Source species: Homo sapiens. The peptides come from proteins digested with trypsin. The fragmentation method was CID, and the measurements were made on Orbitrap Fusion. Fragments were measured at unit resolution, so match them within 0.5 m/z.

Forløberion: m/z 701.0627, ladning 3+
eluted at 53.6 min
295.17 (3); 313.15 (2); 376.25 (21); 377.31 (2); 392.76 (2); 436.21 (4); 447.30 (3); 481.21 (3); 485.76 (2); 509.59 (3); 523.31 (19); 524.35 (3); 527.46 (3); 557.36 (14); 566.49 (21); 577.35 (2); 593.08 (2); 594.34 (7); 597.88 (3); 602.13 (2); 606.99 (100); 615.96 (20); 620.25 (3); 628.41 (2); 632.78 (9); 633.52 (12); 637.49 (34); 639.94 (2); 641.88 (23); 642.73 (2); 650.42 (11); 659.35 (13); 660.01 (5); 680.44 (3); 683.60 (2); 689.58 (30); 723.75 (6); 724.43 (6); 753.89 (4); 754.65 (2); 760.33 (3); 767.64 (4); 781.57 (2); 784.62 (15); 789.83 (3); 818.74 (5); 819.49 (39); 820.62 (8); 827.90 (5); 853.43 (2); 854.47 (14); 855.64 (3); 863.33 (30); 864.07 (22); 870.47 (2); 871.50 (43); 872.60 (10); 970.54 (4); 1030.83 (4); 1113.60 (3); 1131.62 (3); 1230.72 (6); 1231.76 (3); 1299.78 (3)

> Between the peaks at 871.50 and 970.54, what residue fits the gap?
It works out to 99.04, which fits valine (V) (residue mass 99.07).

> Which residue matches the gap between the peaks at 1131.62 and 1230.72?
Subtraction gives 99.10, which matches the residue mass of valine (V) (99.07).

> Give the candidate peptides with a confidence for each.
[TMT6plex]-FTVLEPNTVSFNFK[TMT6plex]
Conf.: 99%

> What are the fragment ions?
376.25	y1
392.76	y4²⁺
485.76	y6²⁺
523.31	y2
524.35	y2 M+1
527.46	y7-H2O²⁺
557.36	b8-H2O²⁺
566.49	b8²⁺
577.35	b3
606.99	b9-H2O²⁺
615.96	b9²⁺
632.78	y9-H2O²⁺
637.49	y3
641.88	y9²⁺
650.42	b10-H2O²⁺
659.35	b10²⁺
753.89	y11-H2O²⁺
784.62	y4
819.49	b5
820.62	b5 M+1
863.33	y13²⁺ or b13²⁺
871.50	y5
872.60	y5 M+1
970.54	y6
1113.60	b8-H2O
1131.62	b8
1230.72	b9
1231.76	b9 M+1
1299.78	b10-H2O

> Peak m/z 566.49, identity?
Peak at m/z 566.49, assigned b8²⁺: the first 8 residues (FTVLEPNT), charge 2+.

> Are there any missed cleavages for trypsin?
None.